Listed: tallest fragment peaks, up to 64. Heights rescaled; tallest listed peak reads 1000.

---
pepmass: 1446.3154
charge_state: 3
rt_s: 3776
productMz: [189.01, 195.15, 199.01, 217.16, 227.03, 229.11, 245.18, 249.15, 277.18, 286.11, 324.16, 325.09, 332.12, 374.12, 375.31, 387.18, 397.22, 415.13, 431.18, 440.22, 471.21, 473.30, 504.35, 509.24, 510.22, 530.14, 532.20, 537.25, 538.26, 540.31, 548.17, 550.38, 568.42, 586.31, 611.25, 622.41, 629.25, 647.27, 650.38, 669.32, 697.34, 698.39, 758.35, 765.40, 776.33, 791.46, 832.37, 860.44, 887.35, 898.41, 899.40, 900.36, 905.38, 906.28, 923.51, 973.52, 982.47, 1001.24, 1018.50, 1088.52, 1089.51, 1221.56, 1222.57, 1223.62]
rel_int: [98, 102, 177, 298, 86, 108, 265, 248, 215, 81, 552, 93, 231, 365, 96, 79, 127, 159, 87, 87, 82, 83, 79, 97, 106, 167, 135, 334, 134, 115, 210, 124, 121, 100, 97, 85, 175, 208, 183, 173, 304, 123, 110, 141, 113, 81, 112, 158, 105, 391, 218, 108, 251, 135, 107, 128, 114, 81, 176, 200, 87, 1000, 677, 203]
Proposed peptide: DTSEDVEELVEPVAAHGPKIEEEEQEPEPPEPFEYIDD (prob. 0.60)
Observed mass: 4335.924 Da
Annotation: 217.16 = b2, 249.15 = y2, 286.11 = b3-H2O, 324.16 = b6^2, 548.17 = b5, 629.25 = b6-H2O, 647.27 = b6, 758.35 = b7-H2O, 776.33 = b7, 887.35 = b8-H2O, 898.41 = y7, 899.40 = y7 M+1, 905.38 = b8, 906.28 = b8 M+1, 1018.50 = b9, 1221.56 = y10, 1222.57 = y10 M+1

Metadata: The sample was taken from Mus musculus. Peptides were produced with trypsin as the protease. Low-resolution MS/MS; allow 0.5 m/z on fragment masses.